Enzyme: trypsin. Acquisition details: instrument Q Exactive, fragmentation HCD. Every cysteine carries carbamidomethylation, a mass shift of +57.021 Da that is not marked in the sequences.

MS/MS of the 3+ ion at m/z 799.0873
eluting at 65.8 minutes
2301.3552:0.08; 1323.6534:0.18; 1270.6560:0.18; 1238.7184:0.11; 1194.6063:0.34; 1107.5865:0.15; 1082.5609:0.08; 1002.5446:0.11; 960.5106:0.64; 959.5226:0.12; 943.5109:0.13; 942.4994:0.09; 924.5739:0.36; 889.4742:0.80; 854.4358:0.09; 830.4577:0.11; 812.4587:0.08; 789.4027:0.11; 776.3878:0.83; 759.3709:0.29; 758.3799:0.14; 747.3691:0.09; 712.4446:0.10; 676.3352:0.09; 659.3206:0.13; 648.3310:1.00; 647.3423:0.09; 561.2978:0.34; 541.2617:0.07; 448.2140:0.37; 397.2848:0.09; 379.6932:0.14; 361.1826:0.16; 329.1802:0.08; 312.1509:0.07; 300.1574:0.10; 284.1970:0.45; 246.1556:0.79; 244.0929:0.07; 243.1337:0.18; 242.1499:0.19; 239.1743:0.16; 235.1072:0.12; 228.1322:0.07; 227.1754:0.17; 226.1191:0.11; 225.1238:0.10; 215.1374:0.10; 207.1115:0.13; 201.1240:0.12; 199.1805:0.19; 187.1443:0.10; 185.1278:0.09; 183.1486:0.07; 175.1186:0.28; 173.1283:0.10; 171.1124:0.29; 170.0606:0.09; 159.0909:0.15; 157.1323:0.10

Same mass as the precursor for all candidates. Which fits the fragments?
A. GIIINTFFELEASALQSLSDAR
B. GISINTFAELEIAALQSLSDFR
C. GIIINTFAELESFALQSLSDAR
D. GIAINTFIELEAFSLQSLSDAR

C
Matched b and y ion counts: 12 for A, 3 for B, 16 for C and 13 for D.

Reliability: confident
Identified fragments: 157.1323 internal AL-CO, 171.1124 b2, 173.1283 internal SL-CO, 175.1186 y1, 185.1278 internal AL, 199.1805 internal II-CO, 201.1240 internal SL, 207.1115 internal SF-CO, 215.1374 internal EL-CO, 225.1238 internal EL-H2O, 227.1754 internal II, 228.1322 internal IN, 235.1072 internal SF, 242.1499 internal LQ, 243.1337 internal EL, 246.1556 y2, 284.1970 b3, 329.1802 internal INT, 361.1826 y3, 379.6932 y7-H2O 2+, 397.2848 b4, 448.2140 y4, 561.2978 y5, 648.3310 y6, 758.3799 y7-H2O, 776.3878 y7, 812.4587 b8-H2O, 889.4742 y8, 942.4994 b9-NH3, 959.5226 b9, 960.5106 y9, 1107.5865 y10, 1194.6063 y11, 1270.6560 b12-H2O, 1323.6534 y12